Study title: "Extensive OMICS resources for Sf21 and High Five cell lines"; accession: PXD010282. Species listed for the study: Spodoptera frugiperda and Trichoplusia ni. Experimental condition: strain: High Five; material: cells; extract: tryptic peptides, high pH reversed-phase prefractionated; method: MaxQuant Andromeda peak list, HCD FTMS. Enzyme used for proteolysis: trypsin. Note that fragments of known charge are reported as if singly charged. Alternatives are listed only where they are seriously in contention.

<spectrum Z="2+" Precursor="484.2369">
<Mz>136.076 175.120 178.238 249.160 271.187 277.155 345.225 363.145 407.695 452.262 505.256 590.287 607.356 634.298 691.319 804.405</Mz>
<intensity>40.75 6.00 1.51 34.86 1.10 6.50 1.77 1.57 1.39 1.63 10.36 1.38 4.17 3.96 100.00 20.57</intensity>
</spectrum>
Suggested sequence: YLGEC(+57.02)AVR
Estimated confidence: 99%
Precursor error: -0.1 ppm; Explained intensity: 95%; Bond coverage: 6 of 7; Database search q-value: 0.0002; Residues whose order the peaks leave open: A6-V7
Interpreted peaks: 136.076 immonium Y, 175.120 y1, 249.160 a2, 277.155 b2, 345.225 y3, 505.256 y4, 634.298 y5, 691.319 y6, 804.405 y7